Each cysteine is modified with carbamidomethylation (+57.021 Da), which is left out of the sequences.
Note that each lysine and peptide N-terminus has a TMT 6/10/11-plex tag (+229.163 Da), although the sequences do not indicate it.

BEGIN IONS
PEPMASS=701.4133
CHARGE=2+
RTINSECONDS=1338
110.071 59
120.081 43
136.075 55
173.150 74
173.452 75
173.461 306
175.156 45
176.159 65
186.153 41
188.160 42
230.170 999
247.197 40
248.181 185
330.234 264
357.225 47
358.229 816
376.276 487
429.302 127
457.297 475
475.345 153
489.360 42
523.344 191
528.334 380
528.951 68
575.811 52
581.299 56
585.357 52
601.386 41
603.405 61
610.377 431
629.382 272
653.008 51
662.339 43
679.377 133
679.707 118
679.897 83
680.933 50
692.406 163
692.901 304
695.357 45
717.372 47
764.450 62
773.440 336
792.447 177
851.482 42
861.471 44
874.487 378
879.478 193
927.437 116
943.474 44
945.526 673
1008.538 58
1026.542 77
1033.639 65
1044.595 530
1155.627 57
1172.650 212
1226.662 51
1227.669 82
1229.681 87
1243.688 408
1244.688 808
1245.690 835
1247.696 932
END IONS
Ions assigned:
* 376.276 = y1
* 523.344 = y2
* 610.377 = y3
* 773.440 = y4
* 874.487 = y5
* 945.526 = y6
* 1044.595 = y7
* 358.229 = b1
* 457.297 = b2
* 528.334 = b3
* 629.382 = b4
* 792.447 = b5
* 879.478 = b6
* 1026.542 = b7
* 861.471 = b6-H2O
* 1008.538 = b7-H2O
* 330.234 = a1
* 429.302 = a2
* 601.386 = a4
* 764.450 = a5
* 851.482 = a6
* 692.406 = parent-H2O 2+
* 692.901 = parent-NH3 2+
* 120.081 = immonium F
* 136.075 = immonium Y
* 230.170 = cleaved tag
First choice: QVATYSFK
Confidence in the match: almost certain
Mods: only the fixed ones; Monoisotopic mass: 1400.8069 Da; Precursor error: +3.6 ppm; Explained intensity: 57%; Bonds covered: 7 of 7; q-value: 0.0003; Source protein: Protein STPG4 (STPG4, Q8N801); Taxon: Homo sapiens; Precursor neutral mass: 1400.812 Da; Order not shown by the fragments: none

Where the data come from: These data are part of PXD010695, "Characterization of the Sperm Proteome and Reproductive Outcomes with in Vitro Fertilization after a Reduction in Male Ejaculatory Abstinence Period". Origin (species): Homo sapiens. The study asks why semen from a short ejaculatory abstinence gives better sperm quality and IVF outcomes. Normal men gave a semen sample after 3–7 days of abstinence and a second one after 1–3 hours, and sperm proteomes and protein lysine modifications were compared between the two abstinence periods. The sample: material: sperm from semen; clinical group: normal. Proteins were proteolysed with trypsin. How were the spectra acquired? On Orbitrap Fusion, using HCD.